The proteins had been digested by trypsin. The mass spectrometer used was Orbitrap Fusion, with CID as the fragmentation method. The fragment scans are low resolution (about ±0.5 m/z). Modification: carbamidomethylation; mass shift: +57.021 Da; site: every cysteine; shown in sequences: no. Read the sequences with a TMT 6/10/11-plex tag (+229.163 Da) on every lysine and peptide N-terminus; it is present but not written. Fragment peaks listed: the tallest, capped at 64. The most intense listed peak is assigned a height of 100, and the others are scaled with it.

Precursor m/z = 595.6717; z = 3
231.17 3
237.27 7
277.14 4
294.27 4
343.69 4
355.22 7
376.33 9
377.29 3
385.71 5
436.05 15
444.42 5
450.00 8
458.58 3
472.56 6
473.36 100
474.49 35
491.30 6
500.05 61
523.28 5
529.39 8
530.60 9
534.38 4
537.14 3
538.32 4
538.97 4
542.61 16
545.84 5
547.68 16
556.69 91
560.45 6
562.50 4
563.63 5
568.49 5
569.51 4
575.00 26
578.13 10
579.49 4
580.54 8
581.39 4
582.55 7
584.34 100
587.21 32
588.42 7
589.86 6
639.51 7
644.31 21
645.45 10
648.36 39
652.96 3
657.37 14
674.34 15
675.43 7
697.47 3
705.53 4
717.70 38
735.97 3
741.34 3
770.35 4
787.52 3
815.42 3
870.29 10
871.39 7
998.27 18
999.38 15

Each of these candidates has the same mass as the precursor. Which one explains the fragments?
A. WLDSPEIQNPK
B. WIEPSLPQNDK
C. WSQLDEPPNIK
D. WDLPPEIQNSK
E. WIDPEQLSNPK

WIDPEQLSNPK, labeled E.

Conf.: near certain
Marked peaks: 376.33 = y1; 473.36 = y2; 587.21 = y3; 674.34 = y4; 787.52 = y5; 529.39 = b2; 644.31 = b3; 741.34 = b4; 870.29 = b5; 436.05 = b5^2+; 998.27 = b6; 500.05 = b6^2+; 556.69 = b7^2+; 377.29 = y1 isotope; 474.49 = y2 isotope; 645.45 = b3 isotope; 675.43 = y4 isotope; 871.39 = b5 isotope